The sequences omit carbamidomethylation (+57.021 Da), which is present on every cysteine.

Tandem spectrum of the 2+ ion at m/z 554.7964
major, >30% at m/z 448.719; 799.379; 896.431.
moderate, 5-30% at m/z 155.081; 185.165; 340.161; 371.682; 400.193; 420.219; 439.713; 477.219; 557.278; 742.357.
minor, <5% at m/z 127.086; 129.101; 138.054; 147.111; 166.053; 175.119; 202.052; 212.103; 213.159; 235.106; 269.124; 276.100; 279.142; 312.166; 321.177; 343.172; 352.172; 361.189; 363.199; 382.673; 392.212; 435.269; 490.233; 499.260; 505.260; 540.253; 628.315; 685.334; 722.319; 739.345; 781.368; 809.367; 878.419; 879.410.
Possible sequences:
1. VLPGGGAHGSTR	high
PTMs: none | Elemental formula: C46H77N17O15 | Theoretical neutral mass: 1107.5785 Da | Backbone bonds with an ion: 10 of 11 | Protein match: Potassium voltage-gated channel subfamily B member 1 (KCNB1, Q14721) | Location: 843-854 | Organism: Homo sapiens | Observed mass: 1107.578 Da | Order not shown by the fragments: S10-T11
What each peak is:
ion	m/z
internal-PG-CO	127.09
internal-PG	155.08
y1	175.12
a2	185.17
internal-PGG	212.10
b2	213.16
internal-PGGG	269.12
internal-PGGGA	340.16
y7 2+	343.17
y3	363.20
y8 2+	371.68
y9 2+	400.19
y4	420.22
y10-H2O 2+	439.71
y10 2+	448.72
internal-PGGGAH	477.22
y11 2+	505.26
y5-NH3	540.25
y5	557.28
y6	628.32
y7	685.33
y8	742.36
y9-H2O	781.37
y9	799.38
y10-H2O	878.42
y10-NH3	879.41
y10	896.43

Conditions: The sample was prepared from Homo sapiens. Conditions of this sample: clinical group: histologically normal; time: adult; material: retina; extract: basic reversed-phase peptide fractionation; method: basic reversed-phase fractionation, LTQ Orbitrap Elite; fraction: 05. The proteins had been digested by trypsin. Fragmented by HCD.